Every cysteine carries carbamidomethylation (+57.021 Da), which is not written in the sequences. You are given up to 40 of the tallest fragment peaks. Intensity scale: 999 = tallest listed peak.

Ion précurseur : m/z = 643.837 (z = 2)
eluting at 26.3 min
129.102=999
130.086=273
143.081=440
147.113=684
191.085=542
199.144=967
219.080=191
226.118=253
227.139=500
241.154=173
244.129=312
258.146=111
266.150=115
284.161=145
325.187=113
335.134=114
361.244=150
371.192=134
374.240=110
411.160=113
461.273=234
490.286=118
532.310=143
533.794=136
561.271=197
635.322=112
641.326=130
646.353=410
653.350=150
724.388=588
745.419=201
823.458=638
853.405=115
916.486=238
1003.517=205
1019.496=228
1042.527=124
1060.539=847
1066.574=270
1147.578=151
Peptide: [Delta:H(2)C(2)]-ISGSGNVNASNLK
Probability correct: 0.80
Lower-ranked matches: something else, 0.20
Peak labels:
y1-H2O	129.102
y1-NH3	130.086
y1	147.113
a2	199.144
b2	227.139
b3-H2O	266.150
b3	284.161
b4	371.192
y3	374.240
y4	461.273
y5	532.310
precursor-NH3²⁺	635.322
b7	641.326
y6	646.353
y7	745.419
y9	916.486
y10	1003.517
y11-H2O	1042.527
y11	1060.539
y12	1147.578

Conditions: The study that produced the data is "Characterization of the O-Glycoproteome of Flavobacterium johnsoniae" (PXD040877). Sample species: Flavobacterium johnsoniae UW101. Recorded for this sample: strain: UW101; extract: SDS-PAGE gel bands, trypsin digest. Proteins were subjected to digestion with trypsin. MS used: Orbitrap Fusion Lumos.